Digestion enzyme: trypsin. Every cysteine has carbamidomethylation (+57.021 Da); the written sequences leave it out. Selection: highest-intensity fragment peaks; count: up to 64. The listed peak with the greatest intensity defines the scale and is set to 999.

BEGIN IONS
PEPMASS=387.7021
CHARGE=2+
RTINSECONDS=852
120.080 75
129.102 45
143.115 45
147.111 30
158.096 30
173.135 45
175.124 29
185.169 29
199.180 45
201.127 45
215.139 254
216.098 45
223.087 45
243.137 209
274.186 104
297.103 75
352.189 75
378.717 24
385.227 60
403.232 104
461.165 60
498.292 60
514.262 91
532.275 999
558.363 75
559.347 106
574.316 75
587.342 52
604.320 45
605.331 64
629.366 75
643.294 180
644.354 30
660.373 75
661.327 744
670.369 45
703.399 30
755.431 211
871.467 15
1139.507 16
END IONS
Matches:
1. LEEAQGK - 90%
Modifications: none
Precursor mass error: -2.9 ppm
Bond coverage: 4 of 6
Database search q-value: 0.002
Peak assignments: 147.11 -> y1 +K | 403.23 -> y4 +AQG | 532.28 -> y5 +E | 661.33 -> y6 +E | 243.14 -> b2 +LE | 129.10 -> y1-H2O | 514.26 -> y5-H2O | 643.29 -> y6-H2O | 215.14 -> a2